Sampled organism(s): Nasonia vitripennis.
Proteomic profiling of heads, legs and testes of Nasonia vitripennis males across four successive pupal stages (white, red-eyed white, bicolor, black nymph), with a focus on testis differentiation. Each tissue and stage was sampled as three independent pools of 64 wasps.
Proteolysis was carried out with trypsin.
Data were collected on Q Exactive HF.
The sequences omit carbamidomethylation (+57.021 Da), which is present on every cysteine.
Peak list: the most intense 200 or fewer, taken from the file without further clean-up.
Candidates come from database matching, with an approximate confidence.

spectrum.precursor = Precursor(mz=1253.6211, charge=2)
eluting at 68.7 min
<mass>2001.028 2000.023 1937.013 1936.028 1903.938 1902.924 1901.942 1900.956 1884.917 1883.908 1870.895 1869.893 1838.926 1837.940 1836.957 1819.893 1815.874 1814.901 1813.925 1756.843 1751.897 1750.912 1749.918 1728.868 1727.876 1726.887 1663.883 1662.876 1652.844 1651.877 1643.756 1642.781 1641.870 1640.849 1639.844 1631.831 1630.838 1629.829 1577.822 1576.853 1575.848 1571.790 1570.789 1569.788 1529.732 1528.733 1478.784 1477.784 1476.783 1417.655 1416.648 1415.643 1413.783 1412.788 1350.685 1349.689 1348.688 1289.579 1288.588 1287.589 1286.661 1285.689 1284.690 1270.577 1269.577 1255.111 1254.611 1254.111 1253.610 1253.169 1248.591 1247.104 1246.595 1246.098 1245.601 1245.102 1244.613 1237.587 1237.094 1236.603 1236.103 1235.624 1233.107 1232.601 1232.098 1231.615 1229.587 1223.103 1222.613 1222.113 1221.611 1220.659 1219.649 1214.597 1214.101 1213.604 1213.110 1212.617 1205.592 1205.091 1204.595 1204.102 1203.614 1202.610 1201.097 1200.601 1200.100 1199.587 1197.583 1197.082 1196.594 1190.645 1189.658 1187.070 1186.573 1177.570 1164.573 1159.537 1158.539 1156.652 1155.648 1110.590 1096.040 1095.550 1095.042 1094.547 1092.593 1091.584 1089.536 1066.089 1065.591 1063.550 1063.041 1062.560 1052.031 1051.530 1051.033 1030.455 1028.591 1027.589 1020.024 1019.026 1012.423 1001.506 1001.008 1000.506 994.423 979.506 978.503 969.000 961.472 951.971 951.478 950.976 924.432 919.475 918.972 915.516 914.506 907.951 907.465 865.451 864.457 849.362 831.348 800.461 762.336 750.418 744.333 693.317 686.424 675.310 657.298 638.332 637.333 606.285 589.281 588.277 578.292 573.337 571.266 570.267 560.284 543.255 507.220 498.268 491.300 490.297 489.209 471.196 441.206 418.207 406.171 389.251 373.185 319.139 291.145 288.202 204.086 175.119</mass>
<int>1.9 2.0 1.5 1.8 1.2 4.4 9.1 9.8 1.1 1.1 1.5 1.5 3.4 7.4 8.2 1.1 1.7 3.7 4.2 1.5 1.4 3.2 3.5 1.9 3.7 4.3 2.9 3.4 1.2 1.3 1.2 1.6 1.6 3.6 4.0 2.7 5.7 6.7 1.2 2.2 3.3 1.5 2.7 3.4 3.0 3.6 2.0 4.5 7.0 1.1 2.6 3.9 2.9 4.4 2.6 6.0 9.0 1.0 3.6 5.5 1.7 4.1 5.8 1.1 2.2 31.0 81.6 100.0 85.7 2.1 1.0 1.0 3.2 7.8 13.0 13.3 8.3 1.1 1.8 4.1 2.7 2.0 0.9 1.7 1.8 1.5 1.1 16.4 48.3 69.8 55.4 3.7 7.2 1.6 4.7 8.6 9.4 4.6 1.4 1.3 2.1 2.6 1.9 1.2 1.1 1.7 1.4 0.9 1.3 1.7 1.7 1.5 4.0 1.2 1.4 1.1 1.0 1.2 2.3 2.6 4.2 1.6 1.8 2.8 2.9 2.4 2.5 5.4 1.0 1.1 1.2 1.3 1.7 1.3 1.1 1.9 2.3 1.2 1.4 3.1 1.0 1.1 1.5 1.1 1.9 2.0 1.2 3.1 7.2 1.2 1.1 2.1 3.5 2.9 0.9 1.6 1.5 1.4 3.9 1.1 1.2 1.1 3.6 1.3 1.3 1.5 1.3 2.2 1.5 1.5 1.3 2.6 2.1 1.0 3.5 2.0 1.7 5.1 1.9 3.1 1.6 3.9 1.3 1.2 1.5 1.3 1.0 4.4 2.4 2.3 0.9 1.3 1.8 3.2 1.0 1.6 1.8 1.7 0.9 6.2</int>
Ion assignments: {"175.119": "y1", "288.202": "y2", "389.251": "y3", "490.297": "y4", "637.333": "y5", "750.418": "y6", "864.457": "y7", "978.503": "y8", "1091.584": "y9", "1219.649": "y10", "1348.688": "y11", "1476.783": "y12", "1639.844": "y13", "1726.887": "y14", "1813.925": "y15", "907.465": "y15^2", "1900.956": "y16", "950.976": "y16^2", "2000.023": "y17", "1000.506": "y17^2", "1051.033": "y18^2", "1094.547": "y19^2", "1196.594": "y21^2", "319.139": "b4", "406.171": "b5", "507.220": "b6", "606.285": "b7", "693.317": "b8", "1030.455": "b11", "1158.539": "b12", "1287.589": "b13", "1415.643": "b14", "1528.733": "b15", "1642.781": "b16", "1756.843": "b17", "1869.893": "b18", "573.337": "y5-CH4SO", "686.424": "y6-CH4SO", "800.461": "y7-CH4SO", "914.506": "y8-CH4SO", "961.472": "y8-NH3", "1027.589": "y9-CH4SO", "1155.648": "y10-CH4SO", "1202.610": "y10-NH3", "1284.690": "y11-CH4SO", "1412.788": "y12-CH4SO", "1575.848": "y13-CH4SO", "1662.876": "y14-CH4SO", "1749.918": "y15-CH4SO", "1883.908": "y16-NH3", "918.972": "y16-CH4SO^2", "489.209": "b6-H2O", "588.277": "b7-H2O", "675.310": "b8-H2O", "762.336": "b9-H2O", "849.362": "b10-H2O", "1012.423": "b11-H2O", "1269.577": "b13-H2O", "291.145": "a4", "578.292": "a7", "1221.611": "p-CH4SO^2", "1244.613": "p-H2O^2", "1253.610": "p^2", "491.300": "y4+i", "589.281": "b7-H2O+i", "638.332": "y5+i", "915.516": "y8-CH4SO+i", "919.475": "y16-CH4SO^2+i", "951.478": "y16^2+i", "951.971": "y16^2+2i", "979.506": "y8+i", "1001.008": "y17^2+i", "1001.506": "y17^2+2i", "1028.591": "y9-CH4SO+i", "1051.530": "y18^2+i", "1052.031": "y18^2+2i", "1092.593": "y9+i", "1095.042": "y19^2+i", "1095.550": "y19^2+2i", "1156.652": "y10-CH4SO+i", "1159.537": "b12+i", "1220.659": "y10+i", "1222.113": "p-CH4SO^2+i", "1222.613": "p-CH4SO^2+2i", "1254.111": "p^2+i", "1254.611": "p^2+2i", "1255.111": "p^2+3i", "1270.577": "b13-H2O+i", "1285.689": "y11-CH4SO+i", "1288.588": "b13+i", "1349.689": "y11+i", "1350.685": "y11+2i", "1413.783": "y12-CH4SO+i", "1416.648": "b14+i", "1417.655": "b14+2i", "1477.784": "y12+i", "1478.784": "y12+2i", "1529.732": "b15+i", "1576.853": "y13-CH4SO+i", "1640.849": "y13+i", "1663.883": "y14-CH4SO+i", "1727.876": "y14+i", "1728.868": "y14+2i", "1750.912": "y15-CH4SO+i", "1870.895": "b18+i", "1884.917": "y16-NH3+i", "2001.028": "y17+i"}
Possible identities: {"GGGFSTVSSSYKEQLNNLM[Oxidation]TTLR": "99%"}
Modified residues: oxidation on M19 | Chemical formula: C106H172N30O38S | Calculated mass: 2505.2170 Da | Mass error: +4.3 ppm | Bonds covered: 20 of 22 | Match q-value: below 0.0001 | Precursor neutral mass: 2505.228 Da | Order not shown by the fragments: G3-F4